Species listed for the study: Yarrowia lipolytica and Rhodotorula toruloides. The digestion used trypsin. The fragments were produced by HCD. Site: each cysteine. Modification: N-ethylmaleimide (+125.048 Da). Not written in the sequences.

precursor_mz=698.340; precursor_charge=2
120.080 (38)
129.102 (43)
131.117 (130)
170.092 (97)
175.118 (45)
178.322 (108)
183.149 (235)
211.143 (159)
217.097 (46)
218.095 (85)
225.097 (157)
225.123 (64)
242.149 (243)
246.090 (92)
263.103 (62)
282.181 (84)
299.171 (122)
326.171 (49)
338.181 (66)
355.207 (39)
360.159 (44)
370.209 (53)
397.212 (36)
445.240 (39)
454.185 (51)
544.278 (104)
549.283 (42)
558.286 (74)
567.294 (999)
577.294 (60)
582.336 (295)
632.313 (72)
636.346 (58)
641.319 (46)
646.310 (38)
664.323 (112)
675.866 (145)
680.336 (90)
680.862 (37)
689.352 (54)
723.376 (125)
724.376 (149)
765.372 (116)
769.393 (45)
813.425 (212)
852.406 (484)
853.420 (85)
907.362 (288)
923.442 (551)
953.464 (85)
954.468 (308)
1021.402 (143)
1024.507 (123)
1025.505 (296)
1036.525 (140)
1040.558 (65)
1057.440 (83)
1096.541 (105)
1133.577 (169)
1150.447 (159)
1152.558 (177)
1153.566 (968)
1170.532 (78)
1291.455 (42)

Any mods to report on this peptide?
The answer is no.

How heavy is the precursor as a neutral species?
1394.665 Da, the result of (m/z minus 1.00728) times 2.

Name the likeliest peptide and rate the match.
1. FDPLASTSTSQNK (very strong)

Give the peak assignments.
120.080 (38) F immonium
129.102 (43) y1-H2O+
131.117 (130) ?
170.092 (97) ?
175.118 (45) ?
178.322 (108) ?
183.149 (235) ?
211.143 (159) ?
217.097 (46) ?
218.095 (85) ?
225.097 (157) ?
225.123 (64) ?
242.149 (243) ?
246.090 (92) ?
263.103 (62) b2+
282.181 (84) internal-PLA
299.171 (122) ?
326.171 (49) internal-DPL
338.181 (66) ?
355.207 (39) ?
360.159 (44) b3+
370.209 (53) ?
397.212 (36) ?
445.240 (39) ?
454.185 (51) ?
544.278 (104) b5+
549.283 (42) ?
558.286 (74) y11-H2O++
567.294 (999) y11++
577.294 (60) y5+
582.336 (295) ?
632.313 (72) ?
636.346 (58) ?
641.319 (46) ?
646.310 (38) y6-H2O+
664.323 (112) y6+
675.866 (145) ?
680.336 (90) ?
680.862 (37) ?
689.352 (54) ?
723.376 (125) ?
724.376 (149) ?
765.372 (116) y7+
769.393 (45) ?
813.425 (212) ?
852.406 (484) y8+
853.420 (85) ?
907.362 (288) ?
923.442 (551) y9+
953.464 (85) ?
954.468 (308) ?
1021.402 (143) ?
1024.507 (123) ?
1025.505 (296) ?
1036.525 (140) y10+
1040.558 (65) ?
1057.440 (83) ?
1096.541 (105) ?
1133.577 (169) y11+
1150.447 (159) ?
1152.558 (177) ?
1153.566 (968) ?
1170.532 (78) ?
1291.455 (42) ?
Further peaks fit a co-eluting peptide: LQGAATESGASVFR [z=2] - y1+ 175.12, b2+ 242.15, b3+ 299.17, b4+ 370.21, y6+ 636.35, y7+ 723.38, y9+ 953.46, y10+ 1024.51, y12+ 1152.56